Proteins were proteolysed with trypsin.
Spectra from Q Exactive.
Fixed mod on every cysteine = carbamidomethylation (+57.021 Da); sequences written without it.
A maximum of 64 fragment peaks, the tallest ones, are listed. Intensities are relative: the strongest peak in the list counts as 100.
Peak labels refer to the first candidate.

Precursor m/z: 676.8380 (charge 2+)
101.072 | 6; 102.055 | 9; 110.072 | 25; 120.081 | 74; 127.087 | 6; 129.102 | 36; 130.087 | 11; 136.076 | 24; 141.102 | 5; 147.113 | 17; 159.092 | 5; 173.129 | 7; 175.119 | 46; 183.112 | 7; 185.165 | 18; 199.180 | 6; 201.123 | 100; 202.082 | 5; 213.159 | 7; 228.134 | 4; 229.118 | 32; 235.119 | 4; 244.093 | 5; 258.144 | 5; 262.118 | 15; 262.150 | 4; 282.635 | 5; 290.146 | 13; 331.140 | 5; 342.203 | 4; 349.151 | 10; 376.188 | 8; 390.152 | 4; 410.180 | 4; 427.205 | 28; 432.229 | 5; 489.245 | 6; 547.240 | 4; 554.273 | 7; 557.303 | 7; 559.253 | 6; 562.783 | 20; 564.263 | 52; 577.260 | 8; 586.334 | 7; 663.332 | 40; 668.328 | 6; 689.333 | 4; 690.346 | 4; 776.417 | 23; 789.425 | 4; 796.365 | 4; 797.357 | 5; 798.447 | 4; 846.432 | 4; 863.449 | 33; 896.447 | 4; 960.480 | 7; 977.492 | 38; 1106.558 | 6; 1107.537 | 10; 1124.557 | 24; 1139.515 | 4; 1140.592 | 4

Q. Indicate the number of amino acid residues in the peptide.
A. 11 residues long.

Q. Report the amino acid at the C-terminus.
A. Arginine, written R.

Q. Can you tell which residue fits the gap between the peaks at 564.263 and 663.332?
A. Between the peaks lies a gap of 99.069, matching valine (V), for which the residue mass is 99.068.

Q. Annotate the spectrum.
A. imm H = 110.072, imm F = 120.081, y(1) = 175.119, int(LV-CO) = 185.165, a(2) = 201.123, int(NS) = 202.082, int(LV) = 213.159, b(2) = 229.118, int(FN) = 262.118, y(2) = 290.146, int(FNS-H2O) = 331.140, int(FNS) = 349.151, b(3) = 376.188, int(HHD) = 390.152, y(3)-NH3 = 410.180, y(3) = 427.205, y(7)(2+) = 432.229, y(8)(2+) = 489.245, y(4)-NH3 = 547.240, y(9)-NH3(2+) = 554.273, b(5)-H2O = 559.253, y(9)(2+) = 562.783, y(4) = 564.263, b(5) = 577.260, y(5) = 663.332, parent-NH3(2+) = 668.328, b(6) = 690.346, y(6) = 776.417, y(7) = 863.449, y(8) = 977.492, y(9)-H2O = 1106.558, y(9)-NH3 = 1107.537, y(9) = 1124.557

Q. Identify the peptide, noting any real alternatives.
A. DIFNSLVHHDR, 99%

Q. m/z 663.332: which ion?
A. m/z 663.332: y(5), the last 5 residues (VHHDR), charge 1+.

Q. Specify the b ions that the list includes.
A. b2, b3, b5 and b6.

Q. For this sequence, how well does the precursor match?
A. -1.4 ppm, based on a calculated m/z of 676.8389.